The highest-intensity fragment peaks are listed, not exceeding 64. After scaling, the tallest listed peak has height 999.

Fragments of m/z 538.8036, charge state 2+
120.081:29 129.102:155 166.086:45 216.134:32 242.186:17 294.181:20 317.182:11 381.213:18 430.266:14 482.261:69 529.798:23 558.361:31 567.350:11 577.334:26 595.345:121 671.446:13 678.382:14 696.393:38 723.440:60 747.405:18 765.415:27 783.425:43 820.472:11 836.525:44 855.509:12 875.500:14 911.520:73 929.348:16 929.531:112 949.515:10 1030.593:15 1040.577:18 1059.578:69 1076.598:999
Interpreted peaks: 166.086 y1, 294.181 y2, 381.213 y3, 723.440 y6, 836.525 y7, 482.261 b4, 595.345 b5, 696.393 b6, 783.425 b7, 911.520 b8, 577.334 b5-H2O, 678.382 b6-H2O, 765.415 b7-H2O, 567.350 a5, 529.798 p-H2O++, 1076.598 p, 317.182 internal-TSK, 430.266 internal-KITS, 120.081 immonium F
Proposed sequence: (-17.03)-QEIKITSKF
P(correct): 99%
Modifications: cyclisation to pyroglutamate on the N-terminus
Theoretical neutral mass: 1075.5914 Da
Precursor error: +1.2 ppm
Matched intensity: 76%
Cleavages seen: 7 of 8
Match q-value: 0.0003
Taxon: Homo sapiens
Neutral mass: 1075.593 Da
Order not shown by the fragments: Q1-E2

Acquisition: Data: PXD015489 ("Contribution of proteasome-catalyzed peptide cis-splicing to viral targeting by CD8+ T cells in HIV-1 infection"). The sample under study is from Homo sapiens. Prep note: protease digestion skipped. Measurements were performed with Orbitrap Fusion Lumos as the instrument.